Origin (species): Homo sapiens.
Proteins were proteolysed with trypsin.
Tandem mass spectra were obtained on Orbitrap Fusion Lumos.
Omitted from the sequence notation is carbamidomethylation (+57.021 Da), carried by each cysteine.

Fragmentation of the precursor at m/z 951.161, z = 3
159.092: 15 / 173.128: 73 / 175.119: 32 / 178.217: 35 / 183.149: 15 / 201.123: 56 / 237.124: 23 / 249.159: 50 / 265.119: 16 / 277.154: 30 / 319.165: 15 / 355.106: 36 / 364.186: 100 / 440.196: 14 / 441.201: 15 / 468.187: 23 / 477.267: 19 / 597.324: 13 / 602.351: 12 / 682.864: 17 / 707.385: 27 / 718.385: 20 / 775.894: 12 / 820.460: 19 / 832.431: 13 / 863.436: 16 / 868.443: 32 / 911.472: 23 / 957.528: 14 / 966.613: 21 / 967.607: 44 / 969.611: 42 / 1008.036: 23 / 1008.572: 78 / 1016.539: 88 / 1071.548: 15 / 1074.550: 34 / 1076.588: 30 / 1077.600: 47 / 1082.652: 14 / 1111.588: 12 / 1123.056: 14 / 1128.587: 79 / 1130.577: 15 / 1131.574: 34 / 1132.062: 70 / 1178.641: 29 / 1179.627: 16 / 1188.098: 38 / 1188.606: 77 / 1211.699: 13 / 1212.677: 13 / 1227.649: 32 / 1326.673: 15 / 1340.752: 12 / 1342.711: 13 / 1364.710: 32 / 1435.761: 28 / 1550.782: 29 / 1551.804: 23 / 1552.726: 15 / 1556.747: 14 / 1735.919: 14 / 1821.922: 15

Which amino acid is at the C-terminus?
R (arginine).

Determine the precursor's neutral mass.
2850.461 Da, found by subtracting 1.00728 from the m/z and multiplying the difference by 3.

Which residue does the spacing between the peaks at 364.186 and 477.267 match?
That is a gap of 113.081, so it matches leucine or isoleucine (L/I) (residue mass 113.084).

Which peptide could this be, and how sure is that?
SIYILDDPLSALDAHVGNHIFNSAIR
Confidence: 99%

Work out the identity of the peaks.
a2 at 173.128, y1 at 175.119, b2 at 201.123, internal-IY-CO at 249.159, internal-IY at 277.154, b3 at 364.186, internal-LDDP at 441.201, b4 at 477.267, internal-PLSALD at 597.324, y12^2 at 682.864, y6 at 707.385, y13^2 at 718.385, y14^2 at 775.894, y7 at 820.460, y15^2 at 832.431, y17^2 at 911.472, y8 at 957.528, y19-NH3^2 at 1008.036, y19^2 at 1016.539, y21-NH3^2 at 1123.056, y10 at 1128.587, y21^2 at 1131.574, y22^2 at 1188.098, b11 at 1188.606, y11 at 1227.649, y12 at 1364.710, y13 at 1435.761, y14 at 1550.782, y17 at 1821.922